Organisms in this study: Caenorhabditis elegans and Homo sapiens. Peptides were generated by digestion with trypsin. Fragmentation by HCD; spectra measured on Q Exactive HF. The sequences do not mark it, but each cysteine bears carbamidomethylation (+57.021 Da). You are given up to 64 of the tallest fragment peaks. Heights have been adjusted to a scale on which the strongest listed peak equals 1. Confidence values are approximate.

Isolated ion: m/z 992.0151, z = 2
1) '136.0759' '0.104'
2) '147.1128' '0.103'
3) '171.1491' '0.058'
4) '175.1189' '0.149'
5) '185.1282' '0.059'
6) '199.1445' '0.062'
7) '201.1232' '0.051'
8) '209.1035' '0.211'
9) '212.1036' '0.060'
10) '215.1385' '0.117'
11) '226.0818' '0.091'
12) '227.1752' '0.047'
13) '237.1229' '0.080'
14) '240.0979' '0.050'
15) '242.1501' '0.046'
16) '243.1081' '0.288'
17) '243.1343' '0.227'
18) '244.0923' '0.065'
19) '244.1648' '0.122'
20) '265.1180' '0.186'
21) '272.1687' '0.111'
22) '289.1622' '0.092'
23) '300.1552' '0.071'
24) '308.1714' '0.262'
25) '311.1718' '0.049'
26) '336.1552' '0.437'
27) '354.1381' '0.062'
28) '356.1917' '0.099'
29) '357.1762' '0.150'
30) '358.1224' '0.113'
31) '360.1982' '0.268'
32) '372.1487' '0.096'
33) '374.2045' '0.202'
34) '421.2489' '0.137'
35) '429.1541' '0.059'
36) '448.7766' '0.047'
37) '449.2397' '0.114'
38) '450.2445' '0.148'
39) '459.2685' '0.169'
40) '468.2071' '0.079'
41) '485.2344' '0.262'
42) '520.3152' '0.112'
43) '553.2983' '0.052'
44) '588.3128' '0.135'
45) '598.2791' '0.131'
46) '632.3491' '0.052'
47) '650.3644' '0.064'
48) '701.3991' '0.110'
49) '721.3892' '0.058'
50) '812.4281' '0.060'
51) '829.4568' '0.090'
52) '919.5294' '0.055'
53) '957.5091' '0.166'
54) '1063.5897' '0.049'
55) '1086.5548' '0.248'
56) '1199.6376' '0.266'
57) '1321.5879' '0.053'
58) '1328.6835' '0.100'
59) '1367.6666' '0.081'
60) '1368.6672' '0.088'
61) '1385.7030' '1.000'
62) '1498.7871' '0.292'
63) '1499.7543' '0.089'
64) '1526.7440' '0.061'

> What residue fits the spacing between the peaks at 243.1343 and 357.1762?
The observed gap, 114.0419, agrees with the residue mass of asparagine (N), 114.0429.

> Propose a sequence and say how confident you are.
IENQIGELEQQLEVANR
Confidence: near certain
Close rivals: none found

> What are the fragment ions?
y12	1385.7030
y13	1498.7871
int(NQ)	243.1081
y3	360.1982
y10	1199.6376
b4	485.2344
y9	1086.5548
b2	243.1343
y4	459.2685
y8	957.5091
b3	357.1762
y1	175.1189
y5	588.3128
a2	215.1385
y6	701.3991
y11	1328.6835
int(NQI)	356.1917
int(ENQ)	372.1487
y2	289.1622
int(EN-H2O)	226.0818
y7	829.4568
y12-NH3	1368.6672
b4-NH3	468.2071
int(IGE)	300.1552
int(EN)	244.0923
int(ENQ-H2O)	354.1381
y7-NH3	812.4281
int(QI)	242.1501

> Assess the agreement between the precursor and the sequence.
From the calculated m/z, 992.0107, an error of +4.4 ppm follows.

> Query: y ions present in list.
y1, y2, y3, y4, y5, y6, y7, y8, y9, y10, y11, y12 and y13.